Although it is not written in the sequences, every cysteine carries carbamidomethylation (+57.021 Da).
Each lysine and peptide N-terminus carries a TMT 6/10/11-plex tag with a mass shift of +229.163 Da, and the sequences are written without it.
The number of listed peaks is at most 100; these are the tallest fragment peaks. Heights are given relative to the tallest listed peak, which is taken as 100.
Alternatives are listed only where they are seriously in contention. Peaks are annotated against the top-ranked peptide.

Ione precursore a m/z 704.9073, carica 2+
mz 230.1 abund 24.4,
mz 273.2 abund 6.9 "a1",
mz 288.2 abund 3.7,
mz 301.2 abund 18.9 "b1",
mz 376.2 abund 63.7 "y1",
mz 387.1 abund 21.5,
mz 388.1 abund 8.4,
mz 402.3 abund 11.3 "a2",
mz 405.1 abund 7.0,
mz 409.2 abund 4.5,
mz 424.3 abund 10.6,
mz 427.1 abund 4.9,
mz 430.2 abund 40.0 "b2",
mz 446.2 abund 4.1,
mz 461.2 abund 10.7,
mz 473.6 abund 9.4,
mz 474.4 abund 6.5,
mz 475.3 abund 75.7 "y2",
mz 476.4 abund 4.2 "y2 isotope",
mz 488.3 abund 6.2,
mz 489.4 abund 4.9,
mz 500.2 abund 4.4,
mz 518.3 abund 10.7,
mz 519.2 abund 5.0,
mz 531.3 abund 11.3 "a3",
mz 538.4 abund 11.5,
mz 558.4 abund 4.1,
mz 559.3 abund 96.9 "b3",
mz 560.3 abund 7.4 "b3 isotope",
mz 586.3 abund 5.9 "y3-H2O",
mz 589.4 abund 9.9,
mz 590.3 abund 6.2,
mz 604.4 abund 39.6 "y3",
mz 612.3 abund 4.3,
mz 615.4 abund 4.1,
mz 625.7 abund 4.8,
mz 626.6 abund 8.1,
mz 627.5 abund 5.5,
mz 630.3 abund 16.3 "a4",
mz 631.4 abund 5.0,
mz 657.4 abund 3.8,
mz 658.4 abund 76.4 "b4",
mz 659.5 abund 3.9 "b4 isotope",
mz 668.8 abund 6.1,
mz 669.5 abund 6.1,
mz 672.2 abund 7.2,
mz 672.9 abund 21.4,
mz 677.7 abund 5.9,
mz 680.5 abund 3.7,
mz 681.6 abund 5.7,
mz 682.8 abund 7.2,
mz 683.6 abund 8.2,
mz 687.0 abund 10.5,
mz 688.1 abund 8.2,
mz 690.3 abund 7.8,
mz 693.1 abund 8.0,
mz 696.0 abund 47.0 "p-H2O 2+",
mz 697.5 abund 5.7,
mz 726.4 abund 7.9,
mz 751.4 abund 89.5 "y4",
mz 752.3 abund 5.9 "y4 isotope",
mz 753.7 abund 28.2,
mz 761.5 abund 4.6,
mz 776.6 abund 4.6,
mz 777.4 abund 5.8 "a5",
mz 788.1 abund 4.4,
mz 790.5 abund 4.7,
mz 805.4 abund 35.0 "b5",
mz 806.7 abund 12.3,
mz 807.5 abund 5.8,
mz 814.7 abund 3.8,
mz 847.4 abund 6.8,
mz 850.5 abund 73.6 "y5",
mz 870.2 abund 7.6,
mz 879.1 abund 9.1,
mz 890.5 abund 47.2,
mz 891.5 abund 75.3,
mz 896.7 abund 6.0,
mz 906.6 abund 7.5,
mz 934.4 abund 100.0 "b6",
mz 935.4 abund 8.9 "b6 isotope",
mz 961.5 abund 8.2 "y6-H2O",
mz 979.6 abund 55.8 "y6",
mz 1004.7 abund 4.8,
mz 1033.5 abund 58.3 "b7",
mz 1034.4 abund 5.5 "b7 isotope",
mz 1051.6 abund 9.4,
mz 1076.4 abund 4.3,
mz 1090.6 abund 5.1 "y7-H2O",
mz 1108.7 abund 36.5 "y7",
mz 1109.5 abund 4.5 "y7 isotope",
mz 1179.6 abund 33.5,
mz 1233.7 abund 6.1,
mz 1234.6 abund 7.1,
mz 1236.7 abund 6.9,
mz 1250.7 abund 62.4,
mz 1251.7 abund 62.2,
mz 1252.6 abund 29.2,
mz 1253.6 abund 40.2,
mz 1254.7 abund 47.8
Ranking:
1. AEEVFEVK [secure, 99%]
Molecular formula: C59[13C]8H107N11[15N]2O19
Monoisotopic mass: 1407.8015 Da
Precursor mass error: -1.0 ppm
Explained intensity: 54%
Protein match: Neuralized-like protein 4 (NEURL4, Q96JN8)
Observed mass: 1407.800 Da

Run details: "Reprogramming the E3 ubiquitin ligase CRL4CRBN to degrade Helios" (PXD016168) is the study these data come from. The sample material stems from Homo sapiens. Proteolysis: trypsin. Measured on Orbitrap Fusion Lumos (CID). Fragment m/z values are accurate only to about 0.5.